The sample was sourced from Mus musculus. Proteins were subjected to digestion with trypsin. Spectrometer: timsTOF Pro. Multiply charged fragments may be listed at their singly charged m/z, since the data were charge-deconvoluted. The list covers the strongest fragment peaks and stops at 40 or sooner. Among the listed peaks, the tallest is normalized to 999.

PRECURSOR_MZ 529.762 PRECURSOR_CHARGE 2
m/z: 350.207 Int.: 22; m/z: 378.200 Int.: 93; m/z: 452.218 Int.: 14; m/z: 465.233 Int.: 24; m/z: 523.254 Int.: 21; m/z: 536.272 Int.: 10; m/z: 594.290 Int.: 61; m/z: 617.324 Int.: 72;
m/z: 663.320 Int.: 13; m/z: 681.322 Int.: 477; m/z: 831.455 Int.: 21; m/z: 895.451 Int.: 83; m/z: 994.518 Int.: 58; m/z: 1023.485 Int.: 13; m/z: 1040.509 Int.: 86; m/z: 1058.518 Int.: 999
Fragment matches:
| m/z | ion |
|---|---|
| 452.218 | y4 |
| 523.254 | y5 +A |
| 594.290 | y6 +A |
| 681.322 | y7 +S |
| 895.451 | y8 +K(hib) |
| 378.200 | b2 +YK(hib) |
| 465.233 | b3 +S |
| 536.272 | b4 +A |
| 617.324 | y7-CH4SO |
| 831.455 | y8-CH4SO |
| 350.207 | a2 |
| 1058.518 | p |
Sequences that fit: {"YK(hib)SAAM(ox)ASK": "fairly high, 90%"}
Mods: hydroxyisobutyrylation on K2 and oxidation on M6
Elemental formula: C45H75N11O16S
Calculated monoisotopic mass: 1057.5114 Da
Bond coverage: 5 of 8
Source protein: UDP-glucuronosyltransferase 3A2 (Ugt3a2, Q8JZZ0)
Species: Mus musculus